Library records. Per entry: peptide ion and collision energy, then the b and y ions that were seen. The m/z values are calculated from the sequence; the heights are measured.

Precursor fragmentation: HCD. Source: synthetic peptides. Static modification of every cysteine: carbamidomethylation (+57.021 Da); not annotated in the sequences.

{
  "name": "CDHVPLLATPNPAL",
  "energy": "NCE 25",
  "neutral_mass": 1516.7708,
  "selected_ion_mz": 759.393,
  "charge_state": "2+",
  "mzs": [300.192, 511.287, 512.192, 609.800, 612.335, 658.327, 683.372, 693.845, 722.329, 835.413, 906.450, 1007.498, 1218.594],
  "intensities": [100, 51, 29, 7, 33, 16, 6, 28, 13, 21, 36, 77, 66],
  "annotation": ["y3", "y5", "b4", "b11 2+", "y6", "b12 2+", "y7", "b13 2+", "b6", "b7", "b8", "b9", "b11"]
}

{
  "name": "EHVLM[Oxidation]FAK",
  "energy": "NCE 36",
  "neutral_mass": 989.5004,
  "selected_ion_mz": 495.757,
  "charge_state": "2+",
  "mzs": [147.113, 218.150, 267.109, 313.652, 365.218, 366.177, 431.236, 479.261, 512.254, 625.338, 626.297, 724.406, 773.365],
  "intensities": [43, 33, 100, 5, 35, 36, 19, 15, 15, 28, 16, 28, 4],
  "annotation": ["y1", "y2", "b2", "b5 2+", "y3", "b3", "y7 2+", "b4", "y4", "y5", "b5", "y6", "b6"]
}

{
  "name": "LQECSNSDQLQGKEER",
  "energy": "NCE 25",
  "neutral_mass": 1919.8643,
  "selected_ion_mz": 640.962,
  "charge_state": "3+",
  "mzs": [175.119, 242.150, 304.162, 309.664, 371.193, 373.693, 430.235, 433.204, 494.265, 531.223, 551.778, 561.299, 595.294, 618.255, 618.321, 652.315, 695.831, 732.298, 746.379, 775.847, 809.362, 819.330, 840.368, 859.463, 873.884, 904.397, 934.357, 987.522, 1062.416, 1102.549, 1175.500, 1189.581, 1390.656],
  "intensities": [1, 41, 3, 1, 7, 1, 1, 1, 3, 1, 1, 1, 4, 1, 3, 6, 15, 1, 2, 25, 1, 1, 100, 1, 1, 4, 1, 1, 1, 1, 1, 1, 1],
  "annotation": ["y1", "b2", "y2", "y5 2+", "b3", "y6 2+", "y7 2+", "y3", "y8 2+", "b4", "y9 2+", "y4", "y10 2+", "b5", "y5", "y11 2+", "y12 2+", "b6", "y6", "y13 2+", "b14 2+", "b7", "y14 2+", "y7", "b15 2+", "y15 2+", "b8", "y8", "b9", "y9", "b10", "y10", "y12"]
}

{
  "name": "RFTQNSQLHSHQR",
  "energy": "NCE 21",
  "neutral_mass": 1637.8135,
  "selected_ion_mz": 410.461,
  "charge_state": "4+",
  "mzs": [175.119, 303.178, 304.177, 331.506, 332.667, 367.683, 389.209, 405.224, 453.239, 496.755, 527.268, 533.283, 553.776, 617.805, 647.326, 664.327],
  "intensities": [9, 5, 27, 10, 16, 11, 32, 31, 29, 78, 8, 35, 100, 7, 14, 7],
  "annotation": ["y1", "y2", "b2", "y8 3+", "y5 2+", "b6 2+", "y6 2+", "b3", "y7 2+", "y8 2+", "y4", "b4", "y9 2+", "y10 2+", "b5", "y5"]
}

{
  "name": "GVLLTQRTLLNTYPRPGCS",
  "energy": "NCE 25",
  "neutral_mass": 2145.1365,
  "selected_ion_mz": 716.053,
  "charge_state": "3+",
  "mzs": [157.097, 270.181, 337.158, 383.265, 418.690, 420.155, 435.264, 484.313, 491.806, 548.348, 605.369, 655.893, 673.309, 767.893, 831.923, 836.372, 864.002, 869.520, 882.446, 937.420, 938.989, 982.604, 995.531, 1051.463, 1095.688, 1164.547, 1310.779],
  "intensities": [13, 38, 8, 7, 6, 6, 6, 5, 3, 5, 3, 9, 100, 4, 19, 24, 5, 4, 56, 15, 35, 18, 18, 16, 9, 7, 3],
  "annotation": ["b2", "b3", "y6 2+", "b4", "y7 2+", "y4", "b8 2+", "b5", "b9 2+", "b10 2+", "b11 2+", "b12 2+", "y6", "y13 2+", "y14 2+", "y7", "b15 2+", "b8", "y15 2+", "y8", "y16 2+", "b9", "y17 2+", "y9", "b10", "y10", "b12"]
}

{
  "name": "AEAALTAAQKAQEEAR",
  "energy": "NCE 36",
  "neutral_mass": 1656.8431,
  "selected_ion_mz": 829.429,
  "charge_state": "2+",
  "mzs": [175.119, 201.087, 246.156, 272.124, 343.161, 375.199, 456.245, 504.241, 557.293, 601.810, 632.300, 658.352, 703.337, 831.432, 959.490, 1030.528, 1101.565, 1202.612, 1315.696, 1386.734, 1457.771],
  "intensities": [14, 51, 29, 100, 42, 12, 4, 9, 4, 13, 11, 4, 47, 47, 41, 77, 73, 88, 26, 5, 4],
  "annotation": ["y1", "b2", "y2", "b3", "b4", "y3", "b5", "y4", "b6", "y11 2+", "y5", "y12 2+", "y6", "y7", "y8", "y9", "y10", "y11", "y12", "y13", "y14"]
}

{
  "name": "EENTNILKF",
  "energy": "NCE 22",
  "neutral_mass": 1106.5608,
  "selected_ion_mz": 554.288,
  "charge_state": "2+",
  "mzs": [166.086, 259.092, 294.181, 373.135, 407.265, 425.245, 471.748, 520.349, 634.392, 701.310, 735.440, 814.394, 849.483, 942.489],
  "intensities": [62, 17, 100, 3, 40, 8, 8, 20, 22, 12, 14, 25, 39, 8],
  "annotation": ["y1", "b2", "y2", "b3", "y3", "y7 2+", "b8 2+", "y4", "y5", "b6", "y6", "b7", "y7", "b8"]
}

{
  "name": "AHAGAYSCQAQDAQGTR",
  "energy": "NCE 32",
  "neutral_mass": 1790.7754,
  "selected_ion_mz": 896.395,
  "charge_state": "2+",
  "mzs": [175.119, 209.103, 276.167, 280.140, 333.188, 337.162, 408.199, 532.284, 571.262, 647.311, 658.294, 775.369, 846.406, 860.876, 974.465, 1134.496, 1145.479, 1221.528, 1260.506, 1384.591, 1455.628, 1512.650, 1583.687],
  "intensities": [6, 100, 3, 36, 9, 18, 28, 40, 15, 9, 5, 14, 14, 27, 6, 22, 3, 44, 6, 31, 13, 45, 57],
  "annotation": ["y1", "b2", "y2", "b3", "y3", "b4", "b5", "y5", "b6", "y6", "b7", "y7", "y8", "y16 2+", "y9", "y10", "b11", "y11", "b12", "y12", "y13", "y14", "y15"]
}

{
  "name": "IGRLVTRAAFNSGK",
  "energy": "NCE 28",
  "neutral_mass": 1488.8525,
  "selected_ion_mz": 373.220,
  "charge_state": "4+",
  "mzs": [146.087, 147.113, 164.111, 171.113, 204.134, 270.187, 276.642, 289.856, 291.166, 313.535, 327.214, 398.761, 405.209, 425.730, 440.590, 448.590, 459.597, 469.798, 476.254, 525.788, 543.333, 582.330, 600.354, 623.315, 694.352],
  "intensities": [1, 5, 1, 1, 4, 1, 1, 1, 4, 1, 1, 1, 2, 1, 1, 1, 100, 8, 4, 1, 5, 2, 3, 1, 1],
  "annotation": ["y3 2+", "y1", "b3 2+", "b2", "y2", "b5 2+", "y5 2+", "b8 3+", "y3", "b9 3+", "b3", "b7 2+", "y4", "y8 2+", "y12 3+", "b13 3+", "y13 3+", "b9 2+", "y9 2+", "y10 2+", "b10 2+", "y11 2+", "b11 2+", "y6", "y7"]
}

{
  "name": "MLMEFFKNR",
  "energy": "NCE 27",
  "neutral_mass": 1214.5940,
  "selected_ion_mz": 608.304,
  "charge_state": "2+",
  "mzs": [175.119, 245.132, 289.162, 356.200, 376.172, 417.257, 420.722, 464.227, 486.242, 505.215, 521.248, 542.784, 564.325, 652.283, 711.394, 799.352, 840.436, 927.447, 971.477, 1041.490, 1084.561],
  "intensities": [7, 73, 11, 5, 14, 13, 9, 1, 100, 12, 3, 45, 33, 4, 57, 2, 58, 2, 95, 2, 12],
  "annotation": ["y1", "b2", "y2", "y5 2+", "b3", "y3", "y6 2+", "b7 2+", "y7 2+", "b4", "b8 2+", "y8 2+", "y4", "b5", "y5", "b6", "y6", "b7", "y7", "b8", "y8"]
}

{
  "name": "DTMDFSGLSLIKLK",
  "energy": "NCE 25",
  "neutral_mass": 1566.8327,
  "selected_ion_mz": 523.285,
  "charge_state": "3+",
  "mzs": [147.113, 217.082, 260.197, 351.250, 388.292, 436.302, 463.149, 479.818, 501.376, 553.353, 610.866, 614.460, 676.386, 701.492, 726.910, 871.598, 958.630, 1105.698],
  "intensities": [4, 26, 4, 4, 5, 5, 1, 11, 5, 27, 71, 2, 100, 10, 6, 5, 7, 2],
  "annotation": ["y1", "b2", "y2", "y6 2+", "y3", "y8 2+", "b4", "y9 2+", "y4", "y10 2+", "y11 2+", "y5", "y12 2+", "y6", "y13 2+", "y8", "y9", "y10"]
}

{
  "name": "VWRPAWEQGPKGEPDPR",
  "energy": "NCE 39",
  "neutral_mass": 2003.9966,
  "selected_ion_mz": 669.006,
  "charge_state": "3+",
  "mzs": [175.119, 272.172, 286.155, 442.256, 668.352, 696.862, 761.383, 796.425, 867.423, 925.468, 1053.526, 1110.548],
  "intensities": [39, 100, 3, 9, 18, 5, 2, 3, 3, 8, 5, 10],
  "annotation": ["y1", "y2", "b2", "b3", "b11 2+", "b12 2+", "b13 2+", "b6", "b15 2+", "b7", "b8", "b9"]
}

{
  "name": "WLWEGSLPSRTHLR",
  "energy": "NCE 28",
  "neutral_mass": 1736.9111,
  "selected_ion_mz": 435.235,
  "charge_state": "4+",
  "mzs": [175.119, 288.203, 289.503, 300.171, 327.198, 341.709, 375.216, 385.225, 433.751, 480.257, 486.250, 490.293, 526.310, 533.809, 562.320, 615.293, 626.841, 672.314, 719.881, 759.346],
  "intensities": [4, 1, 11, 4, 1, 1, 1, 4, 100, 1, 1, 5, 1, 5, 15, 1, 12, 1, 2, 2],
  "annotation": ["y1", "y2", "y7 3+", "b2", "y8 3+", "y5 2+", "y10 3+", "y6 2+", "y7 2+", "y12 3+", "b3", "y8 2+", "y4", "y9 2+", "y10 2+", "b4", "y11 2+", "b5", "y12 2+", "b6"]
}

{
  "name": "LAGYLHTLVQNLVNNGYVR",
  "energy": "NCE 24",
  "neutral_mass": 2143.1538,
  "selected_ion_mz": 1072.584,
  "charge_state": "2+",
  "mzs": [175.119, 494.272, 608.315, 655.356, 722.358, 756.404, 813.939, 821.426, 869.488, 870.481, 934.510, 968.556, 980.524, 1016.042, 1048.553, 1096.615, 1176.612, 1210.658, 1275.680, 1323.742, 1388.765, 1422.810, 1489.812, 1536.853, 1626.871],
  "intensities": [42, 15, 11, 59, 37, 55, 100, 31, 49, 51, 12, 57, 30, 19, 36, 14, 79, 10, 61, 12, 55, 31, 81, 9, 29],
  "annotation": ["y1", "y4", "y5", "b6", "y6", "b7", "y14 2+", "y7", "b8", "y15 2+", "y8", "b9", "y17 2+", "y18 2+", "y9", "b10", "y10", "b11", "y11", "b12", "y12", "b13", "y13", "b14", "y14"]
}